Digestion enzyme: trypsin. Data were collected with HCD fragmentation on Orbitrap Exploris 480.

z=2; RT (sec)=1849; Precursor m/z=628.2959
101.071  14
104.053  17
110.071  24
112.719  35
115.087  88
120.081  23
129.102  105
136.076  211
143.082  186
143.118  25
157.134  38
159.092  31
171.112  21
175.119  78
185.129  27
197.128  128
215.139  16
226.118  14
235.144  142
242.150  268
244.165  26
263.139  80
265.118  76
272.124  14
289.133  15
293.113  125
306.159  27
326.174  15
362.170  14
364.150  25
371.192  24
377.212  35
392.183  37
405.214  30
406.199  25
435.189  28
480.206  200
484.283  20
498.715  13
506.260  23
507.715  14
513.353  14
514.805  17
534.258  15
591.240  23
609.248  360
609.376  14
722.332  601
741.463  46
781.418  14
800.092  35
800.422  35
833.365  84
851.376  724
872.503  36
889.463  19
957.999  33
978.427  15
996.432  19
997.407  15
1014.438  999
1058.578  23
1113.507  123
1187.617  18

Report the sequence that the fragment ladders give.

The uncharged mass of the precursor at m/z 628.2959 (2+) is 1254.577 Da.

The y-ion series, read from the C-terminus, with a start of 19.018 (water plus a proton):
y1 175.119: +156.101 = R
y2 306.159: +131.040 = M
y4 480.206: +174.047 = maybe A + C, or S + S; order not shown
y5 609.248: +129.042 = E
y6 722.332: +113.084 = L/I
y7 851.376: +129.044 = E
y8 1014.438: +163.062 = Y
y9 1113.507: +99.069 = V
Subtracting the last y ion from MH+: 142.08 = maybe A + A

b series, N-terminal residue first, counted from a proton (1.007):
b2 143.082: +142.075 = maybe A + A
b3 242.150: +99.068 = V
b4 405.214: +163.064 = Y
b5 534.258: +129.044 = E

What the steps support is <gap 142.075>VYELE<gap 174.047>MR; they leave the rest open. L stands for leucine or isoleucine, which have the same mass.

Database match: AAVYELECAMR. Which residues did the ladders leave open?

142.075 Da is AA, whose residues add up to 142.074.
174.047 Da is CA, whose residues add up to 174.046.
Total: 1254.574 Da calculated, 1254.577 Da from the precursor.

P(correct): 0.99
Annotated peaks:
Imm-M	104.053
a2	115.087
Imm-Y	136.076
b2	143.082
int(AV-CO)	143.118
int(AV)	171.112
y1	175.119
int(VY-CO)	235.144
b3	242.150
int(VY)	263.139
int(YE-CO)	265.118
y2-NH3	289.133
int(YE)	293.113
y2	306.159
int(VYE)	392.183
b4	405.214
int(YEL)	406.199
y4	480.206
y8-H2O^2	498.715
a5	506.260
b5	534.258
y5-H2O	591.240
y5	609.248
y6	722.332
y7-H2O	833.365
y7	851.376
y8-H2O	996.432
y8-NH3	997.407
y8	1014.438
y9	1113.507
Probably mixed in: LAGNKIGKEGNLQEWMIDRIPK (4+), giving b2 185.129, y2 244.165, y4 513.353, y6 741.463, y7 872.503, y8 1058.578, y9 1187.617